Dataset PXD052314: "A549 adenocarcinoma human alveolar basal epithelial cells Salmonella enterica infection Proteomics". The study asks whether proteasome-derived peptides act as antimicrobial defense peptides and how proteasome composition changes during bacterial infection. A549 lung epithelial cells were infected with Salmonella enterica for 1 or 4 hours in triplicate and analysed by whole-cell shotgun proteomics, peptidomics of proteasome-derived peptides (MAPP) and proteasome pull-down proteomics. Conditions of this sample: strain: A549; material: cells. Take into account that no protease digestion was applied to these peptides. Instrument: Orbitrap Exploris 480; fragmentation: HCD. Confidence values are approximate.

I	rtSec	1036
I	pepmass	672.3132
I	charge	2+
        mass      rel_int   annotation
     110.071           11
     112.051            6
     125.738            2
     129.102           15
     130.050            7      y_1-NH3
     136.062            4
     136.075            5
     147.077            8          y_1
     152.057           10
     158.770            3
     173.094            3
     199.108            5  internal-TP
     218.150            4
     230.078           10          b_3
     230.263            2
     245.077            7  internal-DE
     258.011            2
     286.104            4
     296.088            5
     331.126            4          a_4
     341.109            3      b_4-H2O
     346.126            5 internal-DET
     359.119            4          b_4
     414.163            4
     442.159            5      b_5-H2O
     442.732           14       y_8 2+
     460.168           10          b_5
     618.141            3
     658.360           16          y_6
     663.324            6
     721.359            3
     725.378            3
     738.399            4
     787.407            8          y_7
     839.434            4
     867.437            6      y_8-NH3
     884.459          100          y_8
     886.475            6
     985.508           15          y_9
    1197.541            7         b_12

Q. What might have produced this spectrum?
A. GGDETPEGQRAVQ, 99%

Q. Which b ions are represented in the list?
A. b3, b4, b5 and b12.

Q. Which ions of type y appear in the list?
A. y1, y6, y7, y8 and y9.